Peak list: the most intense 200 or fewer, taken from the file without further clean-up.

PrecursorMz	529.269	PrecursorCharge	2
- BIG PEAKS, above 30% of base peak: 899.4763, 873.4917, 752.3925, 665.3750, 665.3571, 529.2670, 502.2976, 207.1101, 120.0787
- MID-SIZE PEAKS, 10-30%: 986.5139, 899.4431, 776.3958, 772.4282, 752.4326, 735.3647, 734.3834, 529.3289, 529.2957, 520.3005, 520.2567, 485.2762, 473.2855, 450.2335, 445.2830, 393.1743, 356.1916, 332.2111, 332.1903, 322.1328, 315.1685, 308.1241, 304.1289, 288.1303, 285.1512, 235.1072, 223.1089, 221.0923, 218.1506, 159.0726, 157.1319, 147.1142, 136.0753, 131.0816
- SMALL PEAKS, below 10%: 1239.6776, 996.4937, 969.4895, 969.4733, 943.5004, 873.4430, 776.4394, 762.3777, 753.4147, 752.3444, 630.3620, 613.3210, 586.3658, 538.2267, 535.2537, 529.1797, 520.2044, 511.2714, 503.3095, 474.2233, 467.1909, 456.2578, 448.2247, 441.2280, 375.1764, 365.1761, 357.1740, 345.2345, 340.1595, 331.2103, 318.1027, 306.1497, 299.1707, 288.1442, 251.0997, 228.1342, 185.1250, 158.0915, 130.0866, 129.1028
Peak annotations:
m/z 147.1142: y1 +K
m/z 218.1506: y2 +A
m/z 332.1903: y3 +N
m/z 445.2830: y4 +L
m/z 502.2976: y5 +G
m/z 665.3571: y6 +Y
m/z 752.3925: y7 +S
m/z 899.4763: y8 +F
m/z 450.2335: y8²⁺
m/z 306.1497: b3 +ASF
m/z 393.1743: b4 +S
m/z 129.1028: y1-H2O
m/z 130.0866: y1-NH3
m/z 315.1685: y3-NH3
m/z 485.2762: y5-NH3
m/z 734.3834: y7-H2O
m/z 735.3647: y7-NH3
m/z 441.2280: y8-H2O²⁺
m/z 969.4733: y9-NH3
m/z 288.1303: b3-H2O
m/z 538.2267: b5-H2O
m/z 131.0816: a2
m/z 520.2567: p-H2O²⁺
m/z 529.2670: p²⁺
m/z 221.0923: int. YG
m/z 228.1342: int. LN
m/z 235.1072: int. SF
m/z 299.1707: int. LNA
m/z 308.1241: int. SYG
m/z 356.1916: int. GLNA
m/z 120.0787: imm. F
m/z 136.0753: imm. Y
Likeliest peptide: ASFSYGLNAK (99%)
Modifications: none
Calculated monoisotopic mass: 1056.5240 Da
Intensity explained: 53%
Bonds covered: 8 of 9
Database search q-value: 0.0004
Neutral mass: 1056.523 Da
Order taken from the database: A1-S2

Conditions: Recorded for this sample: organism: Mycobacterium bovis BCG; medium: Sauton medium; extract: SDS-PAGE gel band, in-gel trypsin digest. Cleaved with trypsin. The instrument in this experiment was TripleTOF 5600.